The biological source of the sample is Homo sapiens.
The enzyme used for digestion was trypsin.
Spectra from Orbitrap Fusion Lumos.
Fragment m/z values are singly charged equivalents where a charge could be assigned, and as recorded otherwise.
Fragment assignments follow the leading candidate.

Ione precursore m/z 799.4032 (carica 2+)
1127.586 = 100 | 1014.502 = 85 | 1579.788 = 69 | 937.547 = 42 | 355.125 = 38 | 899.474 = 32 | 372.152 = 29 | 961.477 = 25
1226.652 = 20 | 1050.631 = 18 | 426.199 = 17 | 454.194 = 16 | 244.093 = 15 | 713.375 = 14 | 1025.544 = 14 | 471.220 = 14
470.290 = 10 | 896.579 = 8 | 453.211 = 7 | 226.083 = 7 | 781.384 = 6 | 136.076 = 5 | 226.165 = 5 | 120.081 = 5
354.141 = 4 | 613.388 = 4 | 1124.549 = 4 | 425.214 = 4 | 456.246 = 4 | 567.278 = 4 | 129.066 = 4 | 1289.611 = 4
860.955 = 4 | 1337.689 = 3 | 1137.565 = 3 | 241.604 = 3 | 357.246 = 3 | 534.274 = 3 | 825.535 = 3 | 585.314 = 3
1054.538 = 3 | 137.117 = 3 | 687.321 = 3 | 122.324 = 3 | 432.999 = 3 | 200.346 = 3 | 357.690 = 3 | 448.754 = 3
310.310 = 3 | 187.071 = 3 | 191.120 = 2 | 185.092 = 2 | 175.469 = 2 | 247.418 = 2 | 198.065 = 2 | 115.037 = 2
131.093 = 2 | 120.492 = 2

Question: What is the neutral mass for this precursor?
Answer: (m/z − 1.00728) × 2 = 1596.792 Da.

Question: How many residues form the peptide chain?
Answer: 15 residues.

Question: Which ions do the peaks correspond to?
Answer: y2 +AK[Label:13C(6)15N(2)] 226.165 | y4 +ML 470.290 | y5 +D 585.314 | y7 +GA 713.375 | y9 +VS 899.474 | y10 +D 1014.502 | y11 +L 1127.586 | y12 +V 1226.652 | b2 +QD 244.093 | b3 +Q 372.152 | b4 +V 471.220 | y1-H2O 137.117 | y13-NH3 1337.689 | b2-H2O 226.083 | b3-H2O 354.141 | b3-NH3 355.125 | b4-H2O 453.211 | b4-NH3 454.194 | b5-NH3 567.278 | internal-GA 129.066 | internal-AD 187.071 | internal-DQVL 456.246

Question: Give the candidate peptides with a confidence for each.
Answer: QDQVLDVSGADMLAK[Label:13C(6)15N(2)] (0.99)

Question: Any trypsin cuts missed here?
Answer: None.

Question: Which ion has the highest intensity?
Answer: m/z 1127.586 corresponds to y11, i.e. the last 11 residues (LDVSGADMLAK), charge 1+.

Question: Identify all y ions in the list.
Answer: y2, y4, y5, y7, y9, y10, y11 and y12.